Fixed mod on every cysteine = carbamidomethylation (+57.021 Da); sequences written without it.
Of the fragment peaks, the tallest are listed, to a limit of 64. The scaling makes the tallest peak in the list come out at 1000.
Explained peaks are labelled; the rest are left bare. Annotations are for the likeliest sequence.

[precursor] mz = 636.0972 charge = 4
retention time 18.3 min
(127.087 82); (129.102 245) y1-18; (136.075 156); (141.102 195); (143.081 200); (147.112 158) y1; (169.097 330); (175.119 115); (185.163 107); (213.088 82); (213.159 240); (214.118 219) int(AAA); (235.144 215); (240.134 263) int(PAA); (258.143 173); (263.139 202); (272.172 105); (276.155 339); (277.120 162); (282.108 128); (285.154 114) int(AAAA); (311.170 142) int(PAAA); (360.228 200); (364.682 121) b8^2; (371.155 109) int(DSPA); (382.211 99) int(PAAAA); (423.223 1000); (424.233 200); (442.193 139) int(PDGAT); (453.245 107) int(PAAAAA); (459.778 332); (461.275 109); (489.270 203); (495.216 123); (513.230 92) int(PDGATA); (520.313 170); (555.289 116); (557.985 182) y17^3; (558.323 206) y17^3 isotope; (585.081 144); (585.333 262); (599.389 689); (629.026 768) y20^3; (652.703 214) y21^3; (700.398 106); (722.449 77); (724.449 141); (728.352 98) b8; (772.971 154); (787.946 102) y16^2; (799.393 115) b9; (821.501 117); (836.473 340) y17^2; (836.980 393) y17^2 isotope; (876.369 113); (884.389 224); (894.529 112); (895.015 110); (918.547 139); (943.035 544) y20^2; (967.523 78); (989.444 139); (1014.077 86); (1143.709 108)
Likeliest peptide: SKDSPAAAAAPDGATATKPKPPPIGPK
Estimated probability: 0.65
Lower-ranked matches: another sequence or form (prob. 0.35)

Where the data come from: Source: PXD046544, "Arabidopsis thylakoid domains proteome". Material from Arabidopsis thaliana was analysed. Thylakoids from rosettes solubilised with digitonin, fractions pelleted by differential centrifugation; short SDS-PAGE, in-gel trypsin digestion; C18 nanoLC 60 min gradient, Q Exactive HF data-dependent MS/MS, iRT peptides spiked. Sample details: strain: Col-0; genotype: wild type; material: thylakoid stroma lamellae fraction. Digestion enzyme: trypsin. The method of fragmentation was HCD.